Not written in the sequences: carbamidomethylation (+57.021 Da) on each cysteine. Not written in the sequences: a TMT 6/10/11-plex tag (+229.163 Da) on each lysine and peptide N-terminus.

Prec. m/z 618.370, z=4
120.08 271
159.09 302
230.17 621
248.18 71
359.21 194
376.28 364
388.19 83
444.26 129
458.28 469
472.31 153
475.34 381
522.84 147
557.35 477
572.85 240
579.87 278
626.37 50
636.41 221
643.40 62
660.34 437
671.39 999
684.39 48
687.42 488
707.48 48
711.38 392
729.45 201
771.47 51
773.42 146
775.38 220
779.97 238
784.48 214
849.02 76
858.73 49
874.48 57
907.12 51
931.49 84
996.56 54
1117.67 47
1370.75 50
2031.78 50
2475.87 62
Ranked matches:
- EVVNIQTWINKPDVK, probability 99%
PTMs: only the fixed ones; Elemental formula: C105[13C]12H191N24[15N]3O30; Theoretical neutral mass: 2469.4564 Da; Cleavages seen: 13 of 14; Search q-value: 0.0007; Protein: TBC1 domain family member 23 (TBC1D23, Q9NUY8); Residues: 577-591; Protein's organism: Homo sapiens; Measured neutral mass: 2469.451 Da
Marked peaks:
120.08 271 unknown
159.09 302 imm. W
230.17 621 cleaved tag
248.18 71 unknown
359.21 194 b1
376.28 364 y1
388.19 83 unknown
444.26 129 unknown
458.28 469 b2
472.31 153 internal NK
475.34 381 y2
522.84 147 y5++
557.35 477 b3
572.85 240 unknown
579.87 278 y6++
626.37 50 unknown
636.41 221 y7++
643.40 62 a4
660.34 437 unknown
671.39 999 b4
684.39 48 internal NKPD
687.42 488 y4
707.48 48 unknown
711.38 392 unknown
729.45 201 y8++
771.47 51 internal WINK
773.42 146 unknown
775.38 220 unknown
779.97 238 y9++
784.48 214 b5
849.02 76 unknown
858.73 49 unknown
874.48 57 unknown
907.12 51 unknown
931.49 84 unknown
996.56 54 b7-NH3
1117.67 47 unknown
1370.75 50 unknown
2031.78 50 unknown
2475.87 62 unknown

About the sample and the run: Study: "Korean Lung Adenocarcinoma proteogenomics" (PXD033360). The sample material stems from Homo sapiens. Sample details: material: lung tissue; clinical group: never-smoker lung adenocarcinoma without EGFR or ALK alteration; extract: tryptic peptides, high-pH reversed-phase fraction, global proteome; fraction: 12. Digested with trypsin. Acquired on Q Exactive with HCD.